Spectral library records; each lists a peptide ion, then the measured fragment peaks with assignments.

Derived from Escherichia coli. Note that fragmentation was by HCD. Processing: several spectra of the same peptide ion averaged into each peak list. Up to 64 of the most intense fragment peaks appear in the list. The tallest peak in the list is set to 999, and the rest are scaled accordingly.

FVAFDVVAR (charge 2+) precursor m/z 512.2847
120.080 = 784 F immonium; 129.102 = 40; 136.075 = 72; 143.117 = 25 int(VA-28); 159.112 = 82; 171.112 = 33 int(VA);
173.127 = 30; 175.118 = 117 y(1); 187.143 = 27; 191.117 = 51 int(AF-28); 201.123 = 14; 219.112 = 25 int(AF);
219.148 = 762 a(2); 246.155 = 25 y(2); 247.143 = 277 b(2); 318.180 = 51 b(3); 328.197 = 30 y(3)-17; 334.138 = 73 int(AFD);
345.222 = 52 y(3); 444.290 = 252 y(4); 559.318 = 201 y(5); 706.383 = 263 y(6); 777.421 = 999 y(7); 876.488 = 79 y(8)
Confidence in the match: confident

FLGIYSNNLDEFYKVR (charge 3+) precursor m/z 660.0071
181.098 = 221; 183.151 = 143; 185.166 = 166; 187.146 = 338; 199.109 = 227; 200.141 = 237;
201.125 = 406; 211.146 = 154; 215.140 = 201; 228.136 = 147; 233.167 = 999 a(2); 244.131 = 233;
257.163 = 205 y(2)-17; 260.162 = 192; 261.162 = 414 b(2); 263.141 = 532; 272.126 = 199; 285.158 = 957;
286.142 = 142; 318.184 = 307 b(3); 341.185 = 157; 352.194 = 196; 360.197 = 148; 362.174 = 155;
373.211 = 150; 398.244 = 174; 530.335 = 207; 554.826 = 247; 555.328 = 265; 614.315 = 149;
643.422 = 215; 692.852 = 223 y(11)^2; 703.378 = 550; 719.035 = 161; 742.491 = 181; 759.416 = 155;
774.385 = 331 y(12)^2; 783.381 = 259; 834.482 = 246; 841.464 = 252 y(6); 842.100 = 255; 842.448 = 282;
842.760 = 196; 847.430 = 207; 859.432 = 246 y(14)^2; 877.474 = 268; 889.499 = 293; 896.963 = 180;
897.467 = 217; 903.457 = 212; 937.475 = 151; 947.564 = 159; 954.562 = 175; 956.489 = 412 y(7);
1004.011 = 140; 1011.594 = 172; 1015.520 = 194; 1069.575 = 172 y(8); 1077.546 = 244; 1097.054 = 202;
1108.647 = 337; 1109.648 = 346; 1183.620 = 143 y(9); 1384.699 = 186 y(11)
Confidence in the match: confident

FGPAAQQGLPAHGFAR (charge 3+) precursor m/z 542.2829
115.087 = 81; 120.081 = 999 F immonium; 127.087 = 171 int(GP-28); 129.066 = 54; 129.102 = 370; 130.065 = 68;
130.086 = 240; 136.076 = 366; 141.102 = 236 int(PA-28); 143.118 = 110; 147.113 = 210; 155.082 = 179 int(GP);
157.097 = 80; 157.134 = 84; 159.077 = 62; 169.097 = 255 int(PA); 173.092 = 65; 173.129 = 65;
175.119 = 273 y(1); 177.102 = 109 a(2); 185.129 = 57; 185.165 = 86; 187.144 = 122; 199.181 = 89;
200.103 = 95 int(AQ); 201.124 = 82; 205.097 = 101 b(2); 215.139 = 70; 226.119 = 153 int(GPA); 227.176 = 56;
233.165 = 88; 235.108 = 65; 240.135 = 105 int(PAA); 242.150 = 55; 294.155 = 207 y(5)^2; 297.119 = 69;
297.156 = 67 int(GPAA); 299.172 = 61 int(QGL); 302.150 = 65 b(3); 304.165 = 56; 368.195 = 61 int(PAAQ); 378.201 = 338 y(7)^2;
380.691 = 67; 450.246 = 280 y(4); 474.254 = 141 y(14)^3; 518.772 = 88 y(10)-17^2; 558.268 = 102; 582.308 = 80;
582.803 = 117 y(11)-17^2; 587.305 = 180 y(5); 623.315 = 133; 626.832 = 80 y(12)^2; 658.344 = 99 y(6); 662.351 = 156 y(13)^2;
667.316 = 130; 703.327 = 73; 728.445 = 76; 755.395 = 920 y(7); 760.373 = 119; 783.378 = 112;
818.444 = 69; 859.430 = 73; 925.501 = 194 y(9); 1053.560 = 102 y(10)
Confidence in the match: confident